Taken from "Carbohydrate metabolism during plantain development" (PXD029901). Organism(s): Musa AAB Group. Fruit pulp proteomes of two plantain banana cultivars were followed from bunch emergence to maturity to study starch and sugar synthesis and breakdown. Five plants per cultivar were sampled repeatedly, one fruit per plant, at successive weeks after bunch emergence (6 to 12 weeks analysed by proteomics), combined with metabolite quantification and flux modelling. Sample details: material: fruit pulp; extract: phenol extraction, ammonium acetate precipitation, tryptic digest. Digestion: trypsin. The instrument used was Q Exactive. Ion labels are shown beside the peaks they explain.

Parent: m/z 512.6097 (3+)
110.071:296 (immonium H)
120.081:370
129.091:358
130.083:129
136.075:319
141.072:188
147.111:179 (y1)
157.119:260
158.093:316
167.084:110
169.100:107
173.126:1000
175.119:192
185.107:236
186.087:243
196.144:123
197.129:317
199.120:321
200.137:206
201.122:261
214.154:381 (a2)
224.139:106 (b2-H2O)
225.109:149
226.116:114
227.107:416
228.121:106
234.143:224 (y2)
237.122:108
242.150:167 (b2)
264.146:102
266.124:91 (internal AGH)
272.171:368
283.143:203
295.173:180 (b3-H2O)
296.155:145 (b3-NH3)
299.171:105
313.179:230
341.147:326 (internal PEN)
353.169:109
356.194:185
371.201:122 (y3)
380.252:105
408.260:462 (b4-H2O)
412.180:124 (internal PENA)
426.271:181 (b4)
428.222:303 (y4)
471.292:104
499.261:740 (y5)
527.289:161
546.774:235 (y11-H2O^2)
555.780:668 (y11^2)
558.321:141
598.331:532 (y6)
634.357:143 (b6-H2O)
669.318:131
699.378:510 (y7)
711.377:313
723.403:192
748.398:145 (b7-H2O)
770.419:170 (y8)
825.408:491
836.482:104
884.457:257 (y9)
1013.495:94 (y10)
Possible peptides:
1. QLALPENATVAGHSK | almost certain
Calculated mass: 1534.8104 Da; Precursor error: -2.0 ppm; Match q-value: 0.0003; Source protein: Acyl carrier protein (GSMUA_250110.1, A0A804KQU7); Residues: 74-88; Stretches of unproven order: Q1-L2, A3-L4